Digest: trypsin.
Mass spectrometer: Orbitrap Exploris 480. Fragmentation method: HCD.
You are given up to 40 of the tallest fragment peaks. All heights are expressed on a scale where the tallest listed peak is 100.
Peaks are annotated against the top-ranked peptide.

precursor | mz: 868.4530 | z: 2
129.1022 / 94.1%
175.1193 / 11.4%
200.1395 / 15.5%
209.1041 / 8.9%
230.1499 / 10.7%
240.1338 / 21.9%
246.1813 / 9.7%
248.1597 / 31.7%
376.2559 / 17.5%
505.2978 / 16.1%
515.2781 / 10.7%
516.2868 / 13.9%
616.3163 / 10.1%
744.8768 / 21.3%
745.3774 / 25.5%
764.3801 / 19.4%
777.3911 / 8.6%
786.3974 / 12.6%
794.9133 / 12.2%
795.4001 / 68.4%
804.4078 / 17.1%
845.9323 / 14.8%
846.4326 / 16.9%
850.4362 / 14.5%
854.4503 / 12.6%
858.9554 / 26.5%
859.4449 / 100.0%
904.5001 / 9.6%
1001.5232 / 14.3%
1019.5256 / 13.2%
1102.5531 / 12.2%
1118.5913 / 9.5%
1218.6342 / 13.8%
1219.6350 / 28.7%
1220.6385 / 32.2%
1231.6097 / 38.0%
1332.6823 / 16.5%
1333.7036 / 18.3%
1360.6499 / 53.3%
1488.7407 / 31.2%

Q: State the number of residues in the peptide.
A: 15 amino acid residues.

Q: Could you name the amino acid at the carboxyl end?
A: That is lysine (K).

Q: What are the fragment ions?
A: 248.1597 = y(2) | 376.2559 = y(3) | 505.2978 = y(4) | 854.4503 = b(8) | 1001.5232 = b(9) | 1102.5531 = b(10) | 1231.6097 = b(11) | 1360.6499 = b(12) | 1488.7407 = b(13) | 744.8768 = b(13)^2 | 795.4001 = b(14)^2 | 129.1022 = y(1)-H2O | 230.1499 = y(2)-H2O | 786.3974 = b(14)-H2O^2 | 200.1395 = a(2) | 859.4449 = parent-H2O^2 | 745.3774 = b(13)^2+i

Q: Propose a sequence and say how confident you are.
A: NLNGLRGEFTEEKTK
Confidence in the match: high, 99%

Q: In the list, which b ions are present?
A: b8, b9, b10, b11, b12, b13 and b14.

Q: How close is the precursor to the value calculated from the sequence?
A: Compared with the calculated m/z (868.4523), the error amounts to +0.8 ppm.

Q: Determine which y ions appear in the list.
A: y2, y3 and y4.

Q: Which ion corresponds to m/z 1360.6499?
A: At m/z 1360.6499: b(12), corresponding to the first 12 residues (NLNGLRGEFTEE), charge 1+.